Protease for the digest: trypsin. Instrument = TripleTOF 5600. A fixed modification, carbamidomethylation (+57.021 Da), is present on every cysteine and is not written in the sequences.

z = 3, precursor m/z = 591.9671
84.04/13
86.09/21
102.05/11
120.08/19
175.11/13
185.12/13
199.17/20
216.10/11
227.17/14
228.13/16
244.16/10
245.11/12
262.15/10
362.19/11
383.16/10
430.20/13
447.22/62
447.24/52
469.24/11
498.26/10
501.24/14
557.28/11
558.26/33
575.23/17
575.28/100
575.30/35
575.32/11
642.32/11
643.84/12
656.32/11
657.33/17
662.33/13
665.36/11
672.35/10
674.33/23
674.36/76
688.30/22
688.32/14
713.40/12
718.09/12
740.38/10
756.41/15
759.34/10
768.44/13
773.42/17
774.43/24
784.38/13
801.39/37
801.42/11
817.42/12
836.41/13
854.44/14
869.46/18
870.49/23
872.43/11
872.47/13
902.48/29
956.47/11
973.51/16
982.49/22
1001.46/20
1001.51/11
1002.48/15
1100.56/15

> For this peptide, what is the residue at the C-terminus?
Arginine (R)

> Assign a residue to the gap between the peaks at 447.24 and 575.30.
Measured gap 128.06 versus residue mass 128.06: a match to glutamine (Q).

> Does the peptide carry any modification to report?
No, nothing to report.

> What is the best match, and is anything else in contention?
TSQEELLAEVVQGQSR (prob. 99%)

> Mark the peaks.
y2 262.15
y4 447.24
y5 575.30
y6 674.36
y7 773.42
y8 902.48
y9 973.51
b5 575.23
b6 688.32
b7 801.39
b8 872.43
b9 1001.46
b10 1100.56
y4-17 430.20
y5-18 557.28
y5-17 558.26
y6-17 657.33
y7-17 756.41
y9-17 956.47
b7-17 784.38

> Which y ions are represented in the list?
y2, y4, y5, y6, y7, y8 and y9.

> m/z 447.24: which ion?
At m/z 447.24: y4, corresponding to the last 4 residues (GQSR), charge 1+.

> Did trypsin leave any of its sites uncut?
No.

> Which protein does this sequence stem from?
Zinc finger CCCH domain-containing protein 14 (ZC3H14, Q6PJT7), residues 389 to 404.